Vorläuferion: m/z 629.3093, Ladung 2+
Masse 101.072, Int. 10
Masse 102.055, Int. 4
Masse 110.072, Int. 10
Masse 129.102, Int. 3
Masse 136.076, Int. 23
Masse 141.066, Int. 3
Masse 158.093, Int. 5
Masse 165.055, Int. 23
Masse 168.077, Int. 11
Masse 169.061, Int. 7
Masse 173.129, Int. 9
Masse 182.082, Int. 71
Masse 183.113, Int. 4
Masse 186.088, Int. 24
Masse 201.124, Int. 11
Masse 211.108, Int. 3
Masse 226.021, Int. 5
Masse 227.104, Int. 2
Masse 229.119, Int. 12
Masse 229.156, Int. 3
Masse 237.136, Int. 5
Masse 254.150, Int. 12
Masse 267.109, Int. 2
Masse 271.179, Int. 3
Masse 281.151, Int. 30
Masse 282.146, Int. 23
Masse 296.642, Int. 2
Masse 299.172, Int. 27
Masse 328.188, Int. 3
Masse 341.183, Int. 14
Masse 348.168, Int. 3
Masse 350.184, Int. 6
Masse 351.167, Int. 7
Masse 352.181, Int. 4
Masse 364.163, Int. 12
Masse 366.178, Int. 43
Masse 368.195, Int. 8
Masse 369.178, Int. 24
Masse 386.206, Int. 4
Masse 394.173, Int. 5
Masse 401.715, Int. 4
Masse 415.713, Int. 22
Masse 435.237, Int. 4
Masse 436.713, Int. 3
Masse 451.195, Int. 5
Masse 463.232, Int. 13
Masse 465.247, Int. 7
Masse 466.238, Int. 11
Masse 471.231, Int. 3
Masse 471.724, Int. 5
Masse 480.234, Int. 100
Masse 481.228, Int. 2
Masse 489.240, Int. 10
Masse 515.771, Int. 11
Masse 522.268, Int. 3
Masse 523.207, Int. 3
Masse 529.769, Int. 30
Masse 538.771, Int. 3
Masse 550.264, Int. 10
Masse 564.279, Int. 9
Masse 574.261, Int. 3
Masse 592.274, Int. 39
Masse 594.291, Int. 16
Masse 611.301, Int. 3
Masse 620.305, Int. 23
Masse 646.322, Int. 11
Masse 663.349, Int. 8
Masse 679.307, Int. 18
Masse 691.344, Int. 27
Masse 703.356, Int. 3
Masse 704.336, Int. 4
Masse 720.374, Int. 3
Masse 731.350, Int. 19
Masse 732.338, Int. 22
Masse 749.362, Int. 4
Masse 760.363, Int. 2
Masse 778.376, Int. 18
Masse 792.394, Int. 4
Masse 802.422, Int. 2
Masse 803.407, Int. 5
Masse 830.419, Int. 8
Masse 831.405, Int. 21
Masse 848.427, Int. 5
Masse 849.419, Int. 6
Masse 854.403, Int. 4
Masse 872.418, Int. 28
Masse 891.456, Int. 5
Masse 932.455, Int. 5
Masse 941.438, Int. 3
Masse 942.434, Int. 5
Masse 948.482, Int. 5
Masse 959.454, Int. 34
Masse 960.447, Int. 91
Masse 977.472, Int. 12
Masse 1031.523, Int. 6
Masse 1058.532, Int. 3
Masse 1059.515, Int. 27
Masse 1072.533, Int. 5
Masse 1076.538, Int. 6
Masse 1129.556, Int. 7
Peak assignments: a1 at 101.07, immonium E at 102.06, immonium H at 110.07, immonium Y at 136.08, a2 at 158.09, b2-H2O at 168.08, b2-NH3 at 169.06, internal-LS-CO at 173.13, y1 at 182.08, internal-LS-H2O at 183.11, b2 at 186.09, internal-LS at 201.12, internal-VE-H2O at 211.11, internal-PE at 227.10, internal-VE at 229.12, internal-HV at 237.14, internal-EH at 267.11, a3 at 271.18, y2 at 281.15, b3-NH3 at 282.15, b3 at 299.17, internal-VEV at 328.19, internal-PEH at 364.16, b7-H2O++ at 366.18, b4-H2O at 368.20, b4-NH3 at 369.18, b4 at 386.21, b8-H2O++ at 415.71, y7++ at 436.71, internal-SPEH at 451.20, internal-PEHV at 463.23, b5-H2O at 465.25, b9++ at 489.24, b10-H2O++ at 529.77, b10++ at 538.77, internal-PEHVE at 592.27, b6-H2O at 594.29, precursor-H2O++ at 620.31, y5 at 646.32, internal-PEHVEV at 691.34, b7-H2O at 731.35, b7-NH3 at 732.34, b7 at 749.36, b8-H2O at 830.42, b8-NH3 at 831.41, b8 at 848.43, y7-H2O at 854.40, y7 at 872.42, y8-H2O at 941.44, y8 at 959.45, b9-NH3 at 960.45, b9 at 977.47, b10-H2O at 1058.53, b10-NH3 at 1059.52, y9 at 1072.53, b10 at 1076.54, y10 at 1129.56
Candidate: QGLSPEHVEVY
Confidence: very high
Elemental formula: C56H84N14O19; Monoisotopic mass: 1256.6037 Da; Precursor mass error: +0.3 ppm; Explained intensity: 71%; Cleavages seen: 9 of 10; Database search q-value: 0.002; Peptide ends: one end was not made by the enzyme

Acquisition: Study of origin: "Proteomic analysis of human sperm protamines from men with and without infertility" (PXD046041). Sample from Homo sapiens. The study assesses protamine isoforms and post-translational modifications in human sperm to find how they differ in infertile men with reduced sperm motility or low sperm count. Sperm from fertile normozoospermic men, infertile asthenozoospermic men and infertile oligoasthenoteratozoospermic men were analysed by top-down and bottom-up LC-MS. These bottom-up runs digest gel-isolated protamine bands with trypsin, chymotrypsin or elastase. Hypotonic sperm lysis, reduction/alkylation, HCl acid extraction and TCA precipitation of protamines; SDS-PAGE protamine 1/2 bands digested with trypsin, chymotrypsin or elastase; nanoLC C18 30 min gradient, Orbitrap Fusion Lumos data-dependent MS/MS. The sample: material: sperm; extract: acid-extracted protamines, gel bands of protamine 1 and 2. The protein sample was treated with chymotrypsin for digestion. Measured on Orbitrap Fusion Lumos.